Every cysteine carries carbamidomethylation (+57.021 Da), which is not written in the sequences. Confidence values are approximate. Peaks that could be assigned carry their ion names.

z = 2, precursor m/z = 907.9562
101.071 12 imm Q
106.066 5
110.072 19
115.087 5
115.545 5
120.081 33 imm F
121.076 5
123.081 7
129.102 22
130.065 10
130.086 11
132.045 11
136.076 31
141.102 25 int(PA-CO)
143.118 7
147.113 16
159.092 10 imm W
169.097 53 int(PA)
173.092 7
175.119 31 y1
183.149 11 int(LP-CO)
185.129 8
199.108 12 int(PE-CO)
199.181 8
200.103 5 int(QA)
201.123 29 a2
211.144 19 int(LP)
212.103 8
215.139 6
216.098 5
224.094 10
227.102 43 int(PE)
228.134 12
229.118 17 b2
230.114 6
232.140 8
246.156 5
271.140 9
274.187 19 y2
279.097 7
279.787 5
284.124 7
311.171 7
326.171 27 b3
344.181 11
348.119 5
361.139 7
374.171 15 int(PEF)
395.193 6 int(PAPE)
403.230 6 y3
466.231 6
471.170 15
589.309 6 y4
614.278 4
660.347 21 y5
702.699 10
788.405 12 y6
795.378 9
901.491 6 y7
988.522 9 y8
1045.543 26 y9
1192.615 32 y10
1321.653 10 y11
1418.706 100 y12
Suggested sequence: DLPAPEFGSLQAWEVR - very high
Elemental formula: C83H123N21O25
Calculated mass: 1813.8999 Da
Precursor mass error: -1.1 ppm
Share of listed intensity explained: 64%
Bond coverage: 14 of 15
Neutral mass: 1813.898 Da
Residues whose order the peaks leave open: D1-L2

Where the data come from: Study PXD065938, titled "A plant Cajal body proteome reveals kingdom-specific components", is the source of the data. Source species: Nicotiana benthamiana. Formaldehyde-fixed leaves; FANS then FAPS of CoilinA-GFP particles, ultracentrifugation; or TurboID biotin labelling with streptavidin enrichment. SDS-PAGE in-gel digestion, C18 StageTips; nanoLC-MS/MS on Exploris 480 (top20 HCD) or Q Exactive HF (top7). Conditions of this sample: material: leaf; extract: streptavidin-enriched biotinylated proteins; treatment: biotin labelling; method: Q Exactive HF, top7; pooled peak list. Digest: trypsin. The peak lists were processed by MaxQuant, which moves fragments of known charge to their 1+ m/z.